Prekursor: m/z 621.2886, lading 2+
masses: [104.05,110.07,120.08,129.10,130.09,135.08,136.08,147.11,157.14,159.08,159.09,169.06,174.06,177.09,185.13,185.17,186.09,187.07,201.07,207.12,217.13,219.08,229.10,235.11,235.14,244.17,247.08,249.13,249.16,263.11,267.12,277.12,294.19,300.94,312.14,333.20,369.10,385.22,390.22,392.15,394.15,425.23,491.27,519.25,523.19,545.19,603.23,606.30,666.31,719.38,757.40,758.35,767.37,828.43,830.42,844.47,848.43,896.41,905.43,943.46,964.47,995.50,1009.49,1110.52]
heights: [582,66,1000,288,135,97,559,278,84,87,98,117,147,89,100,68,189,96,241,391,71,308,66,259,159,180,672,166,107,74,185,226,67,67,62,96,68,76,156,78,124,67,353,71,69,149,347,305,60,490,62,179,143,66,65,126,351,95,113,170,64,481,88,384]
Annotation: {"y1": 147.11, "y2": 333.20, "y3": 390.22, "y4": 491.27, "y5": 606.30, "y6": 719.38, "y7": 848.43, "y8": 995.50, "y9": 1110.52, "b2": 247.08, "b3": 394.15, "b4": 523.19, "y1-H2O": 129.10, "y1-NH3": 130.09, "y7-H2O": 830.42, "a2": 219.08, "internal-TG": 159.08, "internal-DF-CO": 235.11, "internal-FE-CO": 249.13, "internal-DF": 263.11, "internal-FE": 277.12, "internal-DFE": 392.15, "imm. M": 104.05, "imm. F": 120.08, "imm. W": 159.09}
Possible sequences:
1) MDFEIDTGWK | 0.99
Chemical formula: C56H80N12O18S
Calculated mass: 1240.5434 Da
Mass error: +15.5 ppm
Intensity explained: 58%
Backbone bonds with an ion: 9 of 9

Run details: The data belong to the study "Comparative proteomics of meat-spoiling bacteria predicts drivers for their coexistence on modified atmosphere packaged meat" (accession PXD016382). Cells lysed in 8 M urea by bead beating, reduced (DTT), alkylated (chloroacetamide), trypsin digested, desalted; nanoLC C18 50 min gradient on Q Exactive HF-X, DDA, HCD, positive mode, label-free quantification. Sample details: material: bacterial cells; medium: meat simulation medium; time: exponential growth phase. Proteins were digested with trypsin. Setup: Q Exactive HF-X, HCD.